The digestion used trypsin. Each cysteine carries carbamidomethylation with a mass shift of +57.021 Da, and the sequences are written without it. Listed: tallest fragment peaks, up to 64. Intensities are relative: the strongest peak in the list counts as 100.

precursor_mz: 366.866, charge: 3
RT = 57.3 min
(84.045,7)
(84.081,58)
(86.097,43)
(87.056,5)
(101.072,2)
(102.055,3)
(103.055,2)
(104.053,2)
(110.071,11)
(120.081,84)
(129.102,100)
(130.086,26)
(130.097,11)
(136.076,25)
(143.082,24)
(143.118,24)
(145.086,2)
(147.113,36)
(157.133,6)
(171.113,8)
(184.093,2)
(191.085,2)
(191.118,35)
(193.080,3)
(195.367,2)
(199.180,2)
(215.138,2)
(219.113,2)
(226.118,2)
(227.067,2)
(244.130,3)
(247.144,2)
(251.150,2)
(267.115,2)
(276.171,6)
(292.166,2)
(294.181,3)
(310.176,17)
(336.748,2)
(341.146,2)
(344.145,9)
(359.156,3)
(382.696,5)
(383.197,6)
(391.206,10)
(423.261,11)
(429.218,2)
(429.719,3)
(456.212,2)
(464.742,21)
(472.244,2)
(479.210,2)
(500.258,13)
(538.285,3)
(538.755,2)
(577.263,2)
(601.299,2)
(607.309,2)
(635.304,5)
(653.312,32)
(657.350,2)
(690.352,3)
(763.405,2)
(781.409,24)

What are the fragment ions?
K-NH3 immonium	84.081
L/I immonium	86.097
F immonium	120.081
y1-H2O	129.102
y1-NH3	130.086
Y immonium	136.076
a2	143.118
y1	147.113
b2	171.113
int(AF-CO)	191.118
int(AF)	219.113
int(KD)	244.130
int(FK)	276.171
y2-H2O	292.166
y2	310.176
int(DDL)	344.145
int(KDD)	359.156
y6-NH3++	382.696
y6++	391.206
y3	423.261
y7++	464.742
int(KDDL)	472.244
y8++	500.258
y4	538.285
y5-H2O	635.304
y5	653.312
y6-H2O	763.405
y6	781.409

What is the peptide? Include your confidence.
VAFKDDLYK (confident)

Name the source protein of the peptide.
Endolytic peptidoglycan transglycosylase RlpA (rlpA, O26091, Helicobacter pylori), residues 279 to 287.

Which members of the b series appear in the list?
b2.

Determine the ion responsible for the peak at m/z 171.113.
Ion: b2. m/z: 171.113. Corresponds to the first 2 residues (VA), charge 1+.

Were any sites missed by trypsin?
The peptide has 1, after K4.